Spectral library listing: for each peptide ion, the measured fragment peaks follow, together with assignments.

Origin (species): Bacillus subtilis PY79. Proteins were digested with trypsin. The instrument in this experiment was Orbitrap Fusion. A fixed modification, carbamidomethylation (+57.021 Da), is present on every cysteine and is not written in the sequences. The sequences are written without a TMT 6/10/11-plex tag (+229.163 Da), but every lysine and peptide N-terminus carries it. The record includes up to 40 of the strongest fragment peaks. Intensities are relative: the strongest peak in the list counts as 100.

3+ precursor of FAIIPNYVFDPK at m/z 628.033
1. 110.071 [8]
2. 120.081 [14] = immonium F
3. 136.076 [30] = immonium Y
4. 159.092 [7]
5. 176.160 [4]
6. 212.104 [18] = internal-PN
7. 230.171 [31] = tag ion
8. 248.182 [12]
9. 259.271 [65]
10. 315.261 [5]
11. 330.146 [6]
12. 343.256 [9]
13. 347.173 [4]
14. 375.168 [7] = internal-PNY
15. 376.277 [29] = y1
16. 377.241 [5] = b1
17. 442.325 [5]
18. 444.304 [7]
19. 447.315 [10]
20. 448.278 [19] = b2
21. 473.331 [100] = y2
22. 489.362 [7]
23. 511.383 [6]
24. 513.336 [4]
25. 515.341 [19]
26. 533.368 [4] = a3
27. 547.347 [13]
28. 561.362 [49] = b3
29. 588.358 [6] = y3
30. 594.384 [8]
31. 655.400 [6]
32. 674.447 [67] = b4
33. 682.415 [9]
34. 710.411 [13]
35. 735.427 [10] = y4
36. 857.547 [4] = a6
37. 883.513 [6]
38. 885.542 [32] = b6
39. 1048.606 [5] = b7
40. 1632.969 [12]
Probability: 99%

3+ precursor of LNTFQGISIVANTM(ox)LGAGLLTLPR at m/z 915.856
1. 110.072 [10]
2. 120.081 [20] = immonium F
3. 175.120 [13] = y1
4. 178.234 [13]
5. 230.171 [39] = tag ion
6. 240.135 [9]
7. 248.182 [58]
8. 259.269 [100]
9. 272.173 [35] = y2
10. 289.209 [10]
11. 343.256 [9] = b1
12. 376.278 [11]
13. 385.258 [13] = y3
14. 457.299 [11] = b2
15. 486.307 [14] = y4
16. 509.285 [16]
17. 558.349 [33] = b3
18. 599.392 [15] = y5
19. 677.423 [9] = a4
20. 705.419 [40] = b4
21. 769.498 [23] = y7
22. 833.477 [47] = b5
23. 840.534 [14] = y8
24. 888.543 [11]
25. 890.500 [96] = b6
26. 897.559 [67] = y9
27. 975.587 [12] = a7
28. 1003.587 [31] = b7
29. 1010.643 [34] = y10
30. 1072.607 [68] = b8-H2O
31. 1090.617 [44] = b8
32. 1093.680 [18] = y11-CH4SO
33. 1185.690 [15] = b9-H2O
34. 1194.729 [11] = y12-CH4SO
35. 1203.698 [15] = b9
36. 1302.776 [8] = b10
37. 1303.770 [12] = b10 isotope
38. 1308.773 [18] = y13-CH4SO
39. 1362.792 [9]
40. 1379.815 [21] = y14-CH4SO
Probability: 99%